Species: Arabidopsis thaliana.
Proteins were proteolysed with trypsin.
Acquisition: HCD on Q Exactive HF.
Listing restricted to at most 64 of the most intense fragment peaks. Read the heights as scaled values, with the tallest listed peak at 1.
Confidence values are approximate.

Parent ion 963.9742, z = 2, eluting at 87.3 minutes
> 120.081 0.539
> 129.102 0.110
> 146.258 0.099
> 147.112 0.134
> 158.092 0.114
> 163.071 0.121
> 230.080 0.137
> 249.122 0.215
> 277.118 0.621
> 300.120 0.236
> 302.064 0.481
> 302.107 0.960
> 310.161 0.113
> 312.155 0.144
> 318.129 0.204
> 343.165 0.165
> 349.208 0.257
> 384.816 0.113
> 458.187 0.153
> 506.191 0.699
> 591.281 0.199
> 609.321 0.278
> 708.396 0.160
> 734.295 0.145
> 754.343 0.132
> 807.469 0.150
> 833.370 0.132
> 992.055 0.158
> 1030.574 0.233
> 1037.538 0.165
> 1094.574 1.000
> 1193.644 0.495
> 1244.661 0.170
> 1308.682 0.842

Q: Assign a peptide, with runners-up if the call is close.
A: FENDIDVGTEVVLM[Oxidation]TTK
P(correct): 0.99

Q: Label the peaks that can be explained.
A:
Imm-F	120.08
y1-H2O	129.10
y1	147.11
a2	249.12
b2	277.12
y3	349.21
internal-NDID	458.19
b4	506.19
y5	609.32
y6	708.40
b6	734.30
y7	807.47
b7	833.37
y10-CH4SO	1030.57
y9	1037.54
y10	1094.57
y11	1193.64
y12	1308.68

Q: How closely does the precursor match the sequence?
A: The deviation from the calculated m/z of 963.9719 is +2.4 ppm.